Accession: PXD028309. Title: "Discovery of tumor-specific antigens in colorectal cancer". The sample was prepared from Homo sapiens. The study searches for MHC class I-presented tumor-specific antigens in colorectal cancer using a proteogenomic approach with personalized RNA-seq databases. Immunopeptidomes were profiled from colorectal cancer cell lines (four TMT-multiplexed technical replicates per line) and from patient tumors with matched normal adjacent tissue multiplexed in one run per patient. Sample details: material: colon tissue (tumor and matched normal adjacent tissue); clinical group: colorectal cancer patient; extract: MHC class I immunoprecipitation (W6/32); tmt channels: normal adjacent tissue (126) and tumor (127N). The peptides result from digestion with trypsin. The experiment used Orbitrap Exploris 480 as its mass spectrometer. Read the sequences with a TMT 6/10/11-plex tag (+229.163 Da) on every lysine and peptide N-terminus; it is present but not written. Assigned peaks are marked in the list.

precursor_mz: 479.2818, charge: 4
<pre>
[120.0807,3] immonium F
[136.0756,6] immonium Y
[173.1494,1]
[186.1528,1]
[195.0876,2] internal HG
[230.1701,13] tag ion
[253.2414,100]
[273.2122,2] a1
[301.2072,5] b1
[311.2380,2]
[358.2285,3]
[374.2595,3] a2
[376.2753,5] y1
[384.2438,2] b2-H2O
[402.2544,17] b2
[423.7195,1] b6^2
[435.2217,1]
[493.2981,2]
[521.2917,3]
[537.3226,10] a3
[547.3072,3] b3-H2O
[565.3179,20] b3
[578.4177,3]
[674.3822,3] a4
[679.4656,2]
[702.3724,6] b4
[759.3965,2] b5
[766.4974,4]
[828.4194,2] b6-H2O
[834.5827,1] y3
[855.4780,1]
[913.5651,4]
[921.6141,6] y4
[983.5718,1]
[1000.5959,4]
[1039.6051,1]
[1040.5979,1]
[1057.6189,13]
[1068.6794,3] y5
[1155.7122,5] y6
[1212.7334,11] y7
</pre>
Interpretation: ATYHGSFSTKK
Est. probability: 99%
Mods: only the fixed ones | Cleavages seen: 9 of 10 | Protein's organism: Homo sapiens | Measured neutral mass: 1913.098 Da